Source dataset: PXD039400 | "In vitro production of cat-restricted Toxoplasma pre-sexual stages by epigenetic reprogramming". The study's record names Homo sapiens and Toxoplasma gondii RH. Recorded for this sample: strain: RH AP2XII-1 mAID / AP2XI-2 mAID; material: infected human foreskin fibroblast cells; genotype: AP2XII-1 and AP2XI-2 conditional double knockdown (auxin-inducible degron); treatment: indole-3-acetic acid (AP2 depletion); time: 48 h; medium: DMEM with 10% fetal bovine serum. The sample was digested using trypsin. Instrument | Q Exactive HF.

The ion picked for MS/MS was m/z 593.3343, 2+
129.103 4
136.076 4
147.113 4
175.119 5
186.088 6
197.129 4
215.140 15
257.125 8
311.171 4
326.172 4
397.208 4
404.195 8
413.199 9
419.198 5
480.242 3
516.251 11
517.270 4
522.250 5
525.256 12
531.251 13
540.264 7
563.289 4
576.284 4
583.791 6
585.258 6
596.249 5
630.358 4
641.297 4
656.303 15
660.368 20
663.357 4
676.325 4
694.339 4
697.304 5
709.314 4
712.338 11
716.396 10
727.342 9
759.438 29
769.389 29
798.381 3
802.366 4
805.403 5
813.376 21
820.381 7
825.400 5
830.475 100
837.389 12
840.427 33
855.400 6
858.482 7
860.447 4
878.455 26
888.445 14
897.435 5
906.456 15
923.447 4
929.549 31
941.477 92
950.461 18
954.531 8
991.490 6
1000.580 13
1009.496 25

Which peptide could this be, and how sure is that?
ANAVAVEAAITR
Reliability: 99%

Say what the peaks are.
175.119 → y1
186.088 → b2
257.125 → b3
660.368 → y6
759.438 → y7
830.475 → y8
929.549 → y9
1000.580 → y10